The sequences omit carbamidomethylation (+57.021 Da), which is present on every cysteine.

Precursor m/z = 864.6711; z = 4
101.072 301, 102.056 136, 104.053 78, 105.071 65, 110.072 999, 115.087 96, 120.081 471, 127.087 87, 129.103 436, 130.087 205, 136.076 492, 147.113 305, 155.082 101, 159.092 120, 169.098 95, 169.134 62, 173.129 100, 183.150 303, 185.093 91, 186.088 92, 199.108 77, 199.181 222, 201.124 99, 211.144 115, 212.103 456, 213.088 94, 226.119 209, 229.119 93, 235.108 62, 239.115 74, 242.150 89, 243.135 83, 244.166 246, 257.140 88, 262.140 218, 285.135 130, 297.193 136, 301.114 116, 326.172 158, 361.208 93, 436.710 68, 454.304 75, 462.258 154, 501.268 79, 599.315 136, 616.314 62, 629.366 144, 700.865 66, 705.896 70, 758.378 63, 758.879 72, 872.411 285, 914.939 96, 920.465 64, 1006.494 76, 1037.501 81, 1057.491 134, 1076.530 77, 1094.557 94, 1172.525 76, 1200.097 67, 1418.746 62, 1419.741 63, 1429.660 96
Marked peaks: 101.072 = imm Q, 102.056 = imm E, 110.072 = imm H, 120.081 = imm F, 127.087 = int GP-CO, 129.103 = y1-H2O, 130.087 = y1-NH3, 136.076 = imm Y, 147.113 = y1, 155.082 = int GP, 159.092 = imm W, 173.129 = int SL-CO, 183.150 = int PL-CO, 186.088 = int GQ, 201.124 = int SL, 211.144 = int PL, 212.103 = b3, 229.119 = int LD, 239.115 = int HT, 242.150 = int IQ, 257.140 = int FH-CO, 262.140 = y2, 285.135 = int FH, 301.114 = int DGQ, 326.172 = int PLD, 361.208 = y3, 436.710 = y8^2, 462.258 = y4, 599.315 = y5, 700.865 = b13-H2O^2, 872.411 = y8, 920.465 = b16^2, 1057.491 = y10, 1076.530 = b19-H2O^2, 1172.525 = y11, 1418.746 = b13, 1419.741 = b13 iso1, 1429.660 = y14
ID: GGPLDGTYRLIQFHFHWGSLDGQGSEHTVDK picked at isotope +1 (prob. 90%)
PTMs: none | Intensity explained: 73% | Cleavages seen: 12 of 30 | Protein's organism: Homo sapiens | Order not shown by the fragments: G1-P3, L4-F13, H14-H16, G18-L20, G22-Q23, G24-E26

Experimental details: Sample source (organism): Homo sapiens. Experimental condition: material: cells; method: Q Exactive LC-MS/MS. Fragmentation type: HCD.